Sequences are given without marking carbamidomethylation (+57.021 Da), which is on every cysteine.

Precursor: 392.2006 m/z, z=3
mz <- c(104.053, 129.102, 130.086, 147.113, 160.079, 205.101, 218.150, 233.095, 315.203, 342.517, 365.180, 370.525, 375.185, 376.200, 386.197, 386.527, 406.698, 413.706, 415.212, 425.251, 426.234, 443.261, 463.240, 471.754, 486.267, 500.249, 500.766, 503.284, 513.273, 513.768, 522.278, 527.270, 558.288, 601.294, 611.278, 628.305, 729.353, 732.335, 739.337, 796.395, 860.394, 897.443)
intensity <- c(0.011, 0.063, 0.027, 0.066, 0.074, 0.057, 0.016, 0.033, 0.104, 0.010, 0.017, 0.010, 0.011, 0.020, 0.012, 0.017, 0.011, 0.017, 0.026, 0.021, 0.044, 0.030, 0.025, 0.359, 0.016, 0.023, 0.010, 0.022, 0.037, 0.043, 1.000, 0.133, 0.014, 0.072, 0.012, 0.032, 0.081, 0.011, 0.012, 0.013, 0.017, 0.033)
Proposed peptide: MTLRDDQPAK
Conf.: almost certain, 99%
Calculated monoisotopic mass: 1173.5812 Da
Intensity explained: 78%
Residues whose order the peaks leave open: R4-D5
Fragment matches: 104.053 immonium M | 129.102 y1-H2O | 130.086 y1-NH3 | 147.113 y1 | 205.101 a2 | 218.150 y2 | 233.095 b2 | 315.203 y3 | 386.197 p-H2O+++ | 386.527 p-NH3+++ | 406.698 y7-NH3++ | 415.212 y7++ | 425.251 y4-H2O | 426.234 y4-NH3 | 443.261 y4 | 463.240 y8-NH3++ | 471.754 y8++ | 486.267 int. TLRD | 500.249 int. LRDD | 513.273 y9-H2O++ | 513.768 y9-NH3++ | 522.278 y9++ | 558.288 y5 | 732.335 b6 | 860.394 b7

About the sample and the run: Conditions of this sample: run type: standard. Fragmented by HCD. These are synthetic peptides, not a digest.